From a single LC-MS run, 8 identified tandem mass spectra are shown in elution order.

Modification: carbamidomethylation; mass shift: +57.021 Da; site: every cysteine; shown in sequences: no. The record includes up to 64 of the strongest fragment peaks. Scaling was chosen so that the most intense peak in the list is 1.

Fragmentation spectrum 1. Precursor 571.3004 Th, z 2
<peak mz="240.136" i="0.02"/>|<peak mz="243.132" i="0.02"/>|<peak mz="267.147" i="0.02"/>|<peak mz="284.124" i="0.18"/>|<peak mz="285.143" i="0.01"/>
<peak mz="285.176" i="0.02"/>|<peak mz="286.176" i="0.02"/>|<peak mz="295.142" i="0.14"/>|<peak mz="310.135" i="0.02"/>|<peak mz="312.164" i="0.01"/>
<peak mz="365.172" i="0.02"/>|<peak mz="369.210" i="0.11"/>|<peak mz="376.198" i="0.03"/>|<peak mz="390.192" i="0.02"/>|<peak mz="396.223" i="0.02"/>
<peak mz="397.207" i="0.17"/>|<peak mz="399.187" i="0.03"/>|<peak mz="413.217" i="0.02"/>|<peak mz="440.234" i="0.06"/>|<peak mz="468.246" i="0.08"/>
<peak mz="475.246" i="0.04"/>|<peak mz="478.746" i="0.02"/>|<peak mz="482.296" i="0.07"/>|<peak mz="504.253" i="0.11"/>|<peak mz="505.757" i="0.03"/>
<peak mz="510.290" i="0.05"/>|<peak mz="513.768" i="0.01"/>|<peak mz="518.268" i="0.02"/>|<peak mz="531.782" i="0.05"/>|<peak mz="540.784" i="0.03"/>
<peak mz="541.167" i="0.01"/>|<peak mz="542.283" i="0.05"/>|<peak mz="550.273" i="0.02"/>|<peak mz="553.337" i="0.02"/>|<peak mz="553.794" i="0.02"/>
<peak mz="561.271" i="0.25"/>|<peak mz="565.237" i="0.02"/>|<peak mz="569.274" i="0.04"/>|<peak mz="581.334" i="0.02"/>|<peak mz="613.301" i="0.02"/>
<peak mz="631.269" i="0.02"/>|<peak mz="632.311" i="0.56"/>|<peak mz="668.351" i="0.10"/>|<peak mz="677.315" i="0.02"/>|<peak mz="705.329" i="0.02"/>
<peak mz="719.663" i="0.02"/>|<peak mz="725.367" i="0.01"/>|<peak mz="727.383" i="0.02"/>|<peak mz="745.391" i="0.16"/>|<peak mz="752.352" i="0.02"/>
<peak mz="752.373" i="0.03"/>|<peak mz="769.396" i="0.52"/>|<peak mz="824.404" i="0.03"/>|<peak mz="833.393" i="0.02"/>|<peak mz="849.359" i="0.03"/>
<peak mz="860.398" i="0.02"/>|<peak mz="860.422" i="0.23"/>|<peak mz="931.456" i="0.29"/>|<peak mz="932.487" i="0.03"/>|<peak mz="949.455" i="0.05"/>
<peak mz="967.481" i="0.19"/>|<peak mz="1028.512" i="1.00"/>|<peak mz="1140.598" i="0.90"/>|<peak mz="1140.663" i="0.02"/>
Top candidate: IPADIAGSGQGR
Assignment confidence: 99%
Calculated monoisotopic mass: 1140.5887 Da
Precursor error: -2.2 ppm
Explained intensity: 57%
Backbone bonds with an ion: 8 of 11
Order not fixed by the main ion series: S8-G11
Peak assignments: 504.25 = y5, 561.27 = y6, 632.31 = y7, 745.39 = y8, 860.42 = y9, 931.46 = y10, 1028.51 = y11, 397.21 = b4, 510.29 = b5, 581.33 = b6, 967.48 = b11, 727.38 = y8-18, 505.76 = y11-18^2+, 369.21 = a4, 482.30 = a5, 553.34 = a6, 284.12 = int(PAD), 468.25 = int(PADIA)

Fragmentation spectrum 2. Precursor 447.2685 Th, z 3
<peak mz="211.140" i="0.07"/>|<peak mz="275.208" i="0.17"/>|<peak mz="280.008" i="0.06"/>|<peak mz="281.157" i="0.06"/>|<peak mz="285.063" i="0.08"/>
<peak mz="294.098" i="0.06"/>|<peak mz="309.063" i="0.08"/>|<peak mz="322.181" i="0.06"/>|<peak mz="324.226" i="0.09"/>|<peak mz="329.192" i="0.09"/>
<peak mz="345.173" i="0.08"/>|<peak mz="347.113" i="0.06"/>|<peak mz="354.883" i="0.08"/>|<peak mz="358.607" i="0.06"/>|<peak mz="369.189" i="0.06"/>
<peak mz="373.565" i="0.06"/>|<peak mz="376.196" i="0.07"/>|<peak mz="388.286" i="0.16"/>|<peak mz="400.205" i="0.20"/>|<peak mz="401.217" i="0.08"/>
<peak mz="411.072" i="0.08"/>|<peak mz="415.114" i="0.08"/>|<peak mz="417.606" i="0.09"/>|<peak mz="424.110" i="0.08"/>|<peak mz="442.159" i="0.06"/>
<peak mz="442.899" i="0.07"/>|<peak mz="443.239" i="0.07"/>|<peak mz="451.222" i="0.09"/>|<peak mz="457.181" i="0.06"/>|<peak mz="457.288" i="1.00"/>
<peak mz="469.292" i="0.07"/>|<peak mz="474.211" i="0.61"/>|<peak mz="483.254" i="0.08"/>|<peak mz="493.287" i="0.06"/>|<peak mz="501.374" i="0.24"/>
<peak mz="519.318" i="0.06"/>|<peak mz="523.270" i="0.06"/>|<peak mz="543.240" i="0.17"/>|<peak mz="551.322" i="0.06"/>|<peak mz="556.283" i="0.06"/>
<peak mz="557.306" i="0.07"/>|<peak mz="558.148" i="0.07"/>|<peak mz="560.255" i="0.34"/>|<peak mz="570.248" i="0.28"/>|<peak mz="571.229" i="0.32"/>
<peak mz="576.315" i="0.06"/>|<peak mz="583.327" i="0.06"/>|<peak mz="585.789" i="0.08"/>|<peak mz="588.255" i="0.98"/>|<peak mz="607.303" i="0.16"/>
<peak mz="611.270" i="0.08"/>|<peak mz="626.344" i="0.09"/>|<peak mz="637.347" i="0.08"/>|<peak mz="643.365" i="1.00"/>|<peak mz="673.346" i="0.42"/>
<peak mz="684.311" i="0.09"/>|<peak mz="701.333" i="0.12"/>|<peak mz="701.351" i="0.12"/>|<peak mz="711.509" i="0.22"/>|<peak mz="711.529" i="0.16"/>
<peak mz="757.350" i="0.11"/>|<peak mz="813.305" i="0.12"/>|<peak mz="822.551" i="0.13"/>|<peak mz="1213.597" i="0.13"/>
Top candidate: AVNSEQPIIIKK
Assignment confidence: 90%
Calculated monoisotopic mass: 1338.7871 Da
Precursor error: -2.6 ppm
Explained intensity: 10%
Backbone bonds with an ion: 4 of 11
Order not fixed by the main ion series: A1-Q6, P7-I8
Peak assignments: 275.21 = y2, 388.29 = y3, 501.37 = y4, 711.51 = y6, 822.55 = y7-17, 519.32 = y9-18^2+, 611.27 = b6-18

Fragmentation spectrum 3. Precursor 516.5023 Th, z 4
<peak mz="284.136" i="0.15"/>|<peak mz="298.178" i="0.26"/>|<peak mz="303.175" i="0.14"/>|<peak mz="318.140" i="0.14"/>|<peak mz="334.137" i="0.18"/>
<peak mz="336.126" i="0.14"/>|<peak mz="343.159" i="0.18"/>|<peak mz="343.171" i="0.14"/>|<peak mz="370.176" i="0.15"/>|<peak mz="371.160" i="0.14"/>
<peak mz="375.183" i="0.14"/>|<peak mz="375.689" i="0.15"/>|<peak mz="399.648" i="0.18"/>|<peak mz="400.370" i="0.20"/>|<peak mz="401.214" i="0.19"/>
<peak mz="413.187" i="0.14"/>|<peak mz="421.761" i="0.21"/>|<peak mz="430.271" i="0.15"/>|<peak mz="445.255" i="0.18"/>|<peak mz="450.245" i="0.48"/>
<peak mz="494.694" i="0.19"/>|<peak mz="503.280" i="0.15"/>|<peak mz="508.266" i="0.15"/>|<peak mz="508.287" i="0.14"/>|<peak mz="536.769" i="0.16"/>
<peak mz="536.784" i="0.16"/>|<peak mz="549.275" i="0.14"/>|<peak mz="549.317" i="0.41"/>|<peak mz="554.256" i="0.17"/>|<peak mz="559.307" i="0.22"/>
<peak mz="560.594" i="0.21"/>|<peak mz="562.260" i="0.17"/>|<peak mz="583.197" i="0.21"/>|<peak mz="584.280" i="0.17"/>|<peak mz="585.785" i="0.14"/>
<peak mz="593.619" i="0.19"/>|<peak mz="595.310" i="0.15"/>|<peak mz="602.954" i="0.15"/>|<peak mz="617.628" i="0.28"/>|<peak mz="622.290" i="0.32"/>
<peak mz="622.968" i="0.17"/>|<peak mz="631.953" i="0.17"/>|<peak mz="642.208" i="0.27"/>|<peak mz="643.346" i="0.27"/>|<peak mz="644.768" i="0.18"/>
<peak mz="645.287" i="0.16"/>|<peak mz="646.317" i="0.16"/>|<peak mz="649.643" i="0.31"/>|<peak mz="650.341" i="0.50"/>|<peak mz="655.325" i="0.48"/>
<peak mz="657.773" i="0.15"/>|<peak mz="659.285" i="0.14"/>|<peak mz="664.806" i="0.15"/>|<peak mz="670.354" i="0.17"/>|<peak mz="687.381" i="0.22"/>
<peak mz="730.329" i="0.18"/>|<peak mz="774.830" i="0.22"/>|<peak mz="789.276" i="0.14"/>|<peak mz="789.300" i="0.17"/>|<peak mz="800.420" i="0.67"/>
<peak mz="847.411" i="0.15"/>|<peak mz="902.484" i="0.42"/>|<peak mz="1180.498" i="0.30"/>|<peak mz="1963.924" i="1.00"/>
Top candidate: VVDSERDGEYINHVFQR
Assignment confidence: 90%
Calculated monoisotopic mass: 2061.9868 Da
Precursor error: -3.3 ppm
Explained intensity: 24%
Backbone bonds with an ion: 6 of 16
Order not fixed by the main ion series: D3-I11, N12-H13, Q16-R17
Peak assignments: 303.18 = y2, 450.25 = y3, 549.32 = y4, 800.42 = y6, 622.29 = y15^3+, 1963.92 = y16, 655.33 = y16^3+

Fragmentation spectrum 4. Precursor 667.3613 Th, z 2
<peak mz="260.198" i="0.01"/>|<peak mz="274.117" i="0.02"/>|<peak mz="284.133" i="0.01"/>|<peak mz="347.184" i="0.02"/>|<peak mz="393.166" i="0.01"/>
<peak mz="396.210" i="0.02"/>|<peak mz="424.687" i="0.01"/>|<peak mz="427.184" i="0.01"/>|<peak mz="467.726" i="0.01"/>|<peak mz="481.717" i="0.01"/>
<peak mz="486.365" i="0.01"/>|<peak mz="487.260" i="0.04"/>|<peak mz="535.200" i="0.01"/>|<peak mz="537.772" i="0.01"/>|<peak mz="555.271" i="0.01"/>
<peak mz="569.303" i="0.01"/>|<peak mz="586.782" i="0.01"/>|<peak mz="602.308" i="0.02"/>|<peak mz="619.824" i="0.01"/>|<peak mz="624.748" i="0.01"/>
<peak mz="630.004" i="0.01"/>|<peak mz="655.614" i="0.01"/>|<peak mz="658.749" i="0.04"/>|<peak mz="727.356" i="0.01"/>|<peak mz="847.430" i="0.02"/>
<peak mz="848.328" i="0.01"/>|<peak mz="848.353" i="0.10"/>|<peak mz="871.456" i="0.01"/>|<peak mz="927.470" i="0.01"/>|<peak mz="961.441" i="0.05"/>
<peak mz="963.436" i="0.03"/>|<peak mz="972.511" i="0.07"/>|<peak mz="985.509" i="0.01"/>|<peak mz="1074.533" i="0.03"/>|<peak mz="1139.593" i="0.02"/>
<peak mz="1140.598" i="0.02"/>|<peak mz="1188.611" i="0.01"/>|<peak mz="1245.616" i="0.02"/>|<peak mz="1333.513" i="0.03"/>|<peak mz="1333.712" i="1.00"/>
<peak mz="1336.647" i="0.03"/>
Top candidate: GRETTGMDILLK
Assignment confidence: 90%
Calculated monoisotopic mass: 1332.7071 Da
Precursor error: +0.7 ppm
Explained intensity: 67%
Backbone bonds with an ion: 3 of 11
Order not fixed by the main ion series: G1-D8, L11-K12
Peak assignments: 260.20 = y2, 486.37 = y4, 848.35 = b8, 424.69 = b8^2+, 961.44 = b9, 1074.53 = b10, 537.77 = b10^2+, 1333.71 = p

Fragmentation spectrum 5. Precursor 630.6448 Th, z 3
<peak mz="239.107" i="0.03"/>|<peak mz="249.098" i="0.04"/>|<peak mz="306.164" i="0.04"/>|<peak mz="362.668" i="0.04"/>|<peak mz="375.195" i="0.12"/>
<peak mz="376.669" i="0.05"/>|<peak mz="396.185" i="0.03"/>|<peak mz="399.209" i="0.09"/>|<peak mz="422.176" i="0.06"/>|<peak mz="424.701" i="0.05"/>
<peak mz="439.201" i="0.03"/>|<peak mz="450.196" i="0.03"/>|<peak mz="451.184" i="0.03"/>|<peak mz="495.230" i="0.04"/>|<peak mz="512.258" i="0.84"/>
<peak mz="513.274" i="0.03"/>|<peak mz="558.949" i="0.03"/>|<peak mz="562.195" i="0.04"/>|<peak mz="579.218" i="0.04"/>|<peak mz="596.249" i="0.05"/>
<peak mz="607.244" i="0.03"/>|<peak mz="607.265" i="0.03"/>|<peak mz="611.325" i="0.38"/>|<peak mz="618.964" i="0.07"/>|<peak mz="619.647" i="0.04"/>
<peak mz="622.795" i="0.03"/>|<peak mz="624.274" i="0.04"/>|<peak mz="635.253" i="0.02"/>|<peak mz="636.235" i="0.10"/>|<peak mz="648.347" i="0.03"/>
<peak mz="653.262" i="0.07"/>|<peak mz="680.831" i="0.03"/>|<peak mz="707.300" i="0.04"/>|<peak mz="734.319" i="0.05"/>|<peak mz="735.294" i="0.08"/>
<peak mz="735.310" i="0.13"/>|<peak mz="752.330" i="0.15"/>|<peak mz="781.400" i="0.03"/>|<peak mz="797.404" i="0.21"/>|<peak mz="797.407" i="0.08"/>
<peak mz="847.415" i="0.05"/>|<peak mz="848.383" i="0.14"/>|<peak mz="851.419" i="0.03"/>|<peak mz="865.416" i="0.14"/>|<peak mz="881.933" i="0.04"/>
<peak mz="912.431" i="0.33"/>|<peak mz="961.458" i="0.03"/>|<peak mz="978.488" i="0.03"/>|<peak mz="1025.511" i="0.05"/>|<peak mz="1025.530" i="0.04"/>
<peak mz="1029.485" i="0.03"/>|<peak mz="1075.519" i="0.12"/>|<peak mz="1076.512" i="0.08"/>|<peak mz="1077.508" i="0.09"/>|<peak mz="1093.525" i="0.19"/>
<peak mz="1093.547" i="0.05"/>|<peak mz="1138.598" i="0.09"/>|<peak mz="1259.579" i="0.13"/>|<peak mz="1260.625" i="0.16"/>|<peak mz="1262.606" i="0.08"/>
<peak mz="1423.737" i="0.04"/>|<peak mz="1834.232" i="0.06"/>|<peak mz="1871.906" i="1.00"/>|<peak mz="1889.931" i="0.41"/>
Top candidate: QSNHEGVLIDWVHEAR
Assignment confidence: 99%
Calculated monoisotopic mass: 1888.9180 Da
Precursor error: -2.9 ppm
Explained intensity: 63%
Backbone bonds with an ion: 11 of 15
Order not fixed by the main ion series: Q1-S2, N3-H4, E14-R16
Peak assignments: 375.20 = y3, 512.26 = y4, 611.33 = y5, 306.16 = y5^2+, 797.40 = y6, 399.21 = y6^2+, 912.43 = y7, 1025.51 = y8, 1138.60 = y9, 1423.74 = y12, 558.95 = y14^3+, 596.25 = b5, 653.26 = b6, 752.33 = b7, 376.67 = b7^2+, 865.42 = b8, 978.49 = b9, 1093.53 = b10, 495.23 = y4-17, 579.22 = b5-17, 635.25 = b6-18, 636.24 = b6-17, 734.32 = b7-18, 735.31 = b7-17, 847.42 = b8-18, 848.38 = b8-17, 424.70 = b8-17^2+, 1075.52 = b10-18, 1076.51 = b10-17, 680.83 = b12-18^2+, 1889.93 = p, 1077.51 = b10-17 M+1

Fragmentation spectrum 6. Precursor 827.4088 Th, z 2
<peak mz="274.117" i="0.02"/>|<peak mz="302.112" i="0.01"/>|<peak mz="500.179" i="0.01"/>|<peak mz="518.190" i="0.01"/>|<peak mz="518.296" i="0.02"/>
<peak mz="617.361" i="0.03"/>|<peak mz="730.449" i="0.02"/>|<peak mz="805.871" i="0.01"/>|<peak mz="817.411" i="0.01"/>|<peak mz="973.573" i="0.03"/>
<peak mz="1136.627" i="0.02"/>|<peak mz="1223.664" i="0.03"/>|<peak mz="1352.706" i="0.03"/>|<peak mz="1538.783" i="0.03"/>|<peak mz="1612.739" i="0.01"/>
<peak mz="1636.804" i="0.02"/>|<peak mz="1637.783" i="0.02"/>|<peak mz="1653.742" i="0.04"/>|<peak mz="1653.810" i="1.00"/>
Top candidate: DWESYDKIVETLR
Assignment confidence: 99%
Calculated monoisotopic mass: 1652.8046 Da
Precursor error: -0.9 ppm
Explained intensity: 92%
Backbone bonds with an ion: 8 of 12
Order not fixed by the main ion series: D6-K7, E10-R13
Peak assignments: 518.30 = y4, 617.36 = y5, 730.45 = y6, 973.57 = y8, 1136.63 = y9, 1223.66 = y10, 1352.71 = y11, 1538.78 = y12, 302.11 = b2, 518.19 = b4, 500.18 = b4-18, 274.12 = a2, 1653.81 = p

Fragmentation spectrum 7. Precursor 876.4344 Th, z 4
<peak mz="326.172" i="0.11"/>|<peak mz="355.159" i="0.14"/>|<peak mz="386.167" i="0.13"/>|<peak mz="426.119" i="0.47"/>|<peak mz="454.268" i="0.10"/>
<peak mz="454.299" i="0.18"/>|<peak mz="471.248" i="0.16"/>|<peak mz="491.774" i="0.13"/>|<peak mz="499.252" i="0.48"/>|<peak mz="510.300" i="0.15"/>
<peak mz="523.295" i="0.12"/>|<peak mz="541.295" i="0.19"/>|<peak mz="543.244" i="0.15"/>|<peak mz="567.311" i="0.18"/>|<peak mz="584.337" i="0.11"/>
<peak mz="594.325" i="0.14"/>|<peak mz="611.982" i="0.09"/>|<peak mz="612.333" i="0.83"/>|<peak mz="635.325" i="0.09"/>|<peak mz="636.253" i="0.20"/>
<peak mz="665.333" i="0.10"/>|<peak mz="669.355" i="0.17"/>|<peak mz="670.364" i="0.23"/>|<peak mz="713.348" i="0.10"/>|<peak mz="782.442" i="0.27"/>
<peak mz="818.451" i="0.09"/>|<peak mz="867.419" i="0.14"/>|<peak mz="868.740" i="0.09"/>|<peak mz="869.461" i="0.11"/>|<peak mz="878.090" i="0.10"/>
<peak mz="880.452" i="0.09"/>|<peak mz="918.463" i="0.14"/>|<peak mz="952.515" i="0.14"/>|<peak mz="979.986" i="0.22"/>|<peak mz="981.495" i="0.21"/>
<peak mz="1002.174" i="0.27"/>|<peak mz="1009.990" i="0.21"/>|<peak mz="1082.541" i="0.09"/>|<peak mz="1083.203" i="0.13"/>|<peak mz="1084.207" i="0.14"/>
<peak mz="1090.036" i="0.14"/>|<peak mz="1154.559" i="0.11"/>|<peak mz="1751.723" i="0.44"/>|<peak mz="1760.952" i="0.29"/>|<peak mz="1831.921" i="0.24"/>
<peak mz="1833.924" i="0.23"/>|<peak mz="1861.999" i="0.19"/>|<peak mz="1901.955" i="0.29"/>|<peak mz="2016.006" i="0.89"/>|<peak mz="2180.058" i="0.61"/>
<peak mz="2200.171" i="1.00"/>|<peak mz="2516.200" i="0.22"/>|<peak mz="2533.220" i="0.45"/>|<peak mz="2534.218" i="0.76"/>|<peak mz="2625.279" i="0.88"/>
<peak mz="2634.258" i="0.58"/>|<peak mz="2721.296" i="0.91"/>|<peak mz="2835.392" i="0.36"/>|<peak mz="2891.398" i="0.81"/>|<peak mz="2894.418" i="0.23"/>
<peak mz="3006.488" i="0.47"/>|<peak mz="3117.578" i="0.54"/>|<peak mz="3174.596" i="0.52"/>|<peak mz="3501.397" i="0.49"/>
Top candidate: AGEAGLLGLSTPEQYGGAGGDYRHEVVLMEQLGK
Assignment confidence: 90%
Calculated monoisotopic mass: 3501.7198 Da
Precursor error: -3.2 ppm
Explained intensity: 49%
Backbone bonds with an ion: 14 of 33
Order not fixed by the main ion series: A1-E3, P12-Q14, A18-V27, L28-K34
Peak assignments: 818.45 = y7, 1901.96 = y17, 979.99 = y18^2+, 2016.01 = y19, 1090.04 = y20^2+, 2533.22 = y23, 2634.26 = y24, 2721.30 = y25, 2891.40 = y27, 1002.17 = y28^3+, 3117.58 = y29, 3174.60 = y30, 1082.54 = y31^3+, 386.17 = b5, 499.25 = b6, 612.33 = b7, 669.36 = b8, 782.44 = b9, 869.46 = b10, 2516.20 = y23-17, 594.33 = b7-18, 952.52 = b11-18, 584.34 = a7, 355.16 = int(PEQ), 2534.22 = y23 M+1

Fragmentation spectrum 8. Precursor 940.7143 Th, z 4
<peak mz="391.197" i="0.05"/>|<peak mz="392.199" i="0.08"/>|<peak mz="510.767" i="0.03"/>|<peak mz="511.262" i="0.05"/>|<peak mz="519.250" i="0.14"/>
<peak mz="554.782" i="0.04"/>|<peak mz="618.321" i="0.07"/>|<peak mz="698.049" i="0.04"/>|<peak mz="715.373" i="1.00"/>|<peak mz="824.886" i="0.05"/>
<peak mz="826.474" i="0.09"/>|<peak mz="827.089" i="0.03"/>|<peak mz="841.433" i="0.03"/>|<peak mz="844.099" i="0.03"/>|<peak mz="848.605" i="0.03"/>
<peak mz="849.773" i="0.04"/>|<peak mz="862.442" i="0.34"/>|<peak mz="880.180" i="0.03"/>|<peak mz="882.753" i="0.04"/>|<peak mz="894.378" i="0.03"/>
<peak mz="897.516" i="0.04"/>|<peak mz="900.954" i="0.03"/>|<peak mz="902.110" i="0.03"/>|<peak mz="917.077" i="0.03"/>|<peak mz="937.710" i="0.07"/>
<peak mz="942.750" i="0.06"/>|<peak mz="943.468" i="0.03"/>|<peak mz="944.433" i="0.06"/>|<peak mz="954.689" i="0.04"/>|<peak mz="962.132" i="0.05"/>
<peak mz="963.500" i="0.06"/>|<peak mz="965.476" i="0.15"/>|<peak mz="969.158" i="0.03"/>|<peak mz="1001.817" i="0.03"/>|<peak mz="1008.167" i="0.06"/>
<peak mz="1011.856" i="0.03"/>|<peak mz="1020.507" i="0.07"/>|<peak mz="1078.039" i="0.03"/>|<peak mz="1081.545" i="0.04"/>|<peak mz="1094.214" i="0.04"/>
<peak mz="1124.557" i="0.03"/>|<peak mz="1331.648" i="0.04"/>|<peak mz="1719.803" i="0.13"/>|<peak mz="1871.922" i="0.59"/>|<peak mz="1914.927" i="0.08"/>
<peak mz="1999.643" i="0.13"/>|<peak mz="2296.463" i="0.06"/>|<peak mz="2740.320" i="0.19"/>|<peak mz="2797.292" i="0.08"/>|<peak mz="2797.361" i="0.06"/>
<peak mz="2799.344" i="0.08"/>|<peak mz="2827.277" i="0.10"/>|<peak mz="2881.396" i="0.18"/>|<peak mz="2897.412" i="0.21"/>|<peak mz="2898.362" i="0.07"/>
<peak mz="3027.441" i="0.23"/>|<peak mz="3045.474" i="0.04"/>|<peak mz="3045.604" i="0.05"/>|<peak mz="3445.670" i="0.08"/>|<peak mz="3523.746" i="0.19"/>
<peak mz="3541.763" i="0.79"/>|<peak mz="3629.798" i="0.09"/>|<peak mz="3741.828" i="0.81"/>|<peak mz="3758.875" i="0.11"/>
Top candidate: MSPFTYAPNIKDPILLIHGEADDNSGTFPVQSER
Assignment confidence: 90%
Calculated monoisotopic mass: 3758.8250 Da
Precursor error: +0.8 ppm
Explained intensity: 46%
Backbone bonds with an ion: 9 of 33
Order not fixed by the main ion series: M1-S2, P3-Y6, A7-S25, S32-R34
Peak assignments: 391.20 = y3, 519.25 = y4, 618.32 = y5, 715.37 = y6, 862.44 = y7, 963.50 = y8, 1020.51 = y9, 510.77 = y9^2+, 1011.86 = y28^3+, 3541.76 = y32, 2740.32 = b25, 2797.36 = b26, 2898.36 = b27, 3045.47 = b28, 3523.75 = y32-18, 2881.40 = b27-17, 3027.44 = b28-18

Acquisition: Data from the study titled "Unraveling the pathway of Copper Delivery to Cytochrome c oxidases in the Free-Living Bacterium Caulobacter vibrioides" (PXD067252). Sampled organism(s): Caulobacter vibrioides NA1000. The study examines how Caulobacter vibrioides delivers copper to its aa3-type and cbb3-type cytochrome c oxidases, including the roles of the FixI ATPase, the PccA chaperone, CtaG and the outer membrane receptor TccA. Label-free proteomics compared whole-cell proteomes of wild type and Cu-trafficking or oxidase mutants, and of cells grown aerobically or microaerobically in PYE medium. The digesting enzyme was trypsin. Measured on timsTOF Pro.